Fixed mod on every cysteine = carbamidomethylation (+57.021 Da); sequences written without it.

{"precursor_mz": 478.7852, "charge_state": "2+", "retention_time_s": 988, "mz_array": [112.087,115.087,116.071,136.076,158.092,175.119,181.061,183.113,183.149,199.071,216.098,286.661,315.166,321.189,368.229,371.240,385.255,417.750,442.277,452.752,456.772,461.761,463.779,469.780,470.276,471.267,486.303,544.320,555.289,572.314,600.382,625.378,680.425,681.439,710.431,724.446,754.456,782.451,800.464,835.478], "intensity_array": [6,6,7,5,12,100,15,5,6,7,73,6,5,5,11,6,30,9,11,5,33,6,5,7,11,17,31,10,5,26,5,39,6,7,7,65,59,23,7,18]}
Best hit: SQVRTPIR 98%
Calculated mass: 955.5563 Da
Precursor error: -0.5 ppm
Matched intensity: 77%
Bond coverage: 5 of 7
Neutral mass: 955.556 Da
Order not fixed by the main ion series: S1-Q2, P6-I7
Ion assignments: 175.119 y1, 385.255 y3, 486.303 y4, 371.240 y6 2+, 216.098 b2, 315.166 b3, 471.267 b4, 572.314 b5, 286.661 b5 2+, 782.451 b7, 158.092 y1-NH3, 368.229 y3-NH3, 625.378 y5-NH3, 724.446 y6-NH3, 199.071 b2-NH3, 555.289 b5-NH3, 544.320 a5, 754.456 a7, 469.780 prec-H2O 2+, 470.276 prec-NH3 2+, 112.087 Imm-R-NH3

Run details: Sample details: run type: standard. Spectra were acquired by HCD fragmentation. Material: synthetic peptides.